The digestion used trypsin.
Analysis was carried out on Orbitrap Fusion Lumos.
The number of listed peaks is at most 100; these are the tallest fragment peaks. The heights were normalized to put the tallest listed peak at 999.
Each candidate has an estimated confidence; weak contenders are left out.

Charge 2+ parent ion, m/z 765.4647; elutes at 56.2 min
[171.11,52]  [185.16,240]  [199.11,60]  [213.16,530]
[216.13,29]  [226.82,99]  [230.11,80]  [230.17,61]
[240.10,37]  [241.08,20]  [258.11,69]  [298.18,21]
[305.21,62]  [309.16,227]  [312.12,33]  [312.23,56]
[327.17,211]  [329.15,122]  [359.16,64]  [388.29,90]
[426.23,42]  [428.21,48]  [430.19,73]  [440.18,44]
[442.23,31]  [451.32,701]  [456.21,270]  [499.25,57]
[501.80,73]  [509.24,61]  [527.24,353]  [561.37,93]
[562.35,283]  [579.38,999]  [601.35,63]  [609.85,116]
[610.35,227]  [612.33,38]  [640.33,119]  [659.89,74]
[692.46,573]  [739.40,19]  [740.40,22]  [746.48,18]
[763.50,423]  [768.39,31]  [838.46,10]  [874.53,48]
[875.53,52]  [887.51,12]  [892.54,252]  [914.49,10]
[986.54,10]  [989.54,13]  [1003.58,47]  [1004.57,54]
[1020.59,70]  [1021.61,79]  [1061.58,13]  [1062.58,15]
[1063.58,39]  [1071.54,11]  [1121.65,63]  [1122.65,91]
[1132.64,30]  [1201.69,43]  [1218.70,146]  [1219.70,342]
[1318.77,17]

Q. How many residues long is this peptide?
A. Its length is 11 residues.

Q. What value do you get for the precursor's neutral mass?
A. 1528.915 Da = 2 × (m/z − 1.00728).

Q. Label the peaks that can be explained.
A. 171.11 PT-CO internal, 185.16 a2, 199.11 PT internal, 213.16 b2, 230.11 TQ internal, 240.10 QE-H2O internal, 258.11 QE internal, 298.18 VPT internal, 305.21 whole tag, 309.16 PTQ-H2O internal, 312.23 b3, 327.17 PTQ internal, 329.15 QEA internal, 359.16 TQE internal, 426.23 VPTQ internal, 430.19 TQEA internal, 442.23 QEAI internal, 451.32 y1, 456.21 PTQE internal, 501.80 y6-H2O++, 527.24 PTQEA internal, 561.37 y2-H2O, 562.35 y2-NH3, 579.38 y2, 609.85 y8++, 640.33 PTQEAI internal, 692.46 y3, 746.48 y4-NH3, 763.50 y4, 838.46 b8, 874.53 y5-H2O, 892.54 y5, 1003.58 y6-NH3, 1020.59 y6, 1021.61 y6 isotope, 1062.58 b10-NH3, 1121.65 y7, 1218.70 y8

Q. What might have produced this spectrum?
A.
* VLVPTQEAIQK[+304.2071] [99%]

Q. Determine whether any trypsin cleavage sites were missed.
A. No.

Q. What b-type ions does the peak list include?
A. b2, b3 and b8.

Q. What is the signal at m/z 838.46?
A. m/z 838.46 is labelled b8, which refers to the first 8 residues (VLVPTQEA), charge 1+.

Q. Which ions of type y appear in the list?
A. y1, y2, y3, y4, y5, y6, y7 and y8.